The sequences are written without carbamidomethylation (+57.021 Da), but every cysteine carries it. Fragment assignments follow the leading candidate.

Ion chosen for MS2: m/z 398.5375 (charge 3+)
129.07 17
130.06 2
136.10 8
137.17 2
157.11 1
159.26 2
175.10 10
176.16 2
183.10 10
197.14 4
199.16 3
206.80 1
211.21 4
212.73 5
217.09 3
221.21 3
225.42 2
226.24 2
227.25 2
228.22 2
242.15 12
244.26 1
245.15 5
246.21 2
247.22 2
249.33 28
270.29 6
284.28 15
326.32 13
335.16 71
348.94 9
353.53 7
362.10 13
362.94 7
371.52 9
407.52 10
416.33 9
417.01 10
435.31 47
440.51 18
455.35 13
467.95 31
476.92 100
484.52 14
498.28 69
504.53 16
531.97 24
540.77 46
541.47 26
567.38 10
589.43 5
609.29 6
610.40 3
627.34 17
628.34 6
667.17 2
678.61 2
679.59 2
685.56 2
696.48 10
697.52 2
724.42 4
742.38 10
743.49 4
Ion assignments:
mz,ion
175.10,y1
335.16,y2
498.28,y3
627.34,y4
742.38,y5
476.92,y7^2
540.77,y8^2
242.15,b2
567.38,b5
284.28,b5^2
696.48,b6
348.94,b6^2
609.29,y4-18
467.95,y7-18^2
531.97,y8-18^2
136.10,Y immonium
610.40,y4-18 13C
628.34,y4 13C
697.52,b6 13C
743.49,y5 13C
Possible sequences: {"LKPIDEYCR": "high"}
Elemental formula: C52H84N14O16S
Mass error: -0.3 ppm
Share of listed intensity explained: 58%
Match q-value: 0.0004
Source protein: SH3 and PX domain-containing protein 2A (SH3PXD2A, Q5TCZ1)
Residues: 94-102
Taxon: Homo sapiens
Neutral mass: 1192.591 Da
Residues whose order the peaks leave open: P3-I4

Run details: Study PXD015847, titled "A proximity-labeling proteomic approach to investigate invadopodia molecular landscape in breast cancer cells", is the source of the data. The biological source of the sample is Homo sapiens. The sample: strain: MDA-MB-231; material: cells; extract: avidin pulldown of biotinylated proteins. Protein cleavage by trypsin. Mass spectrometer used: LTQ Orbitrap Velos. Low-resolution MS/MS; allow 0.5 m/z on fragment masses.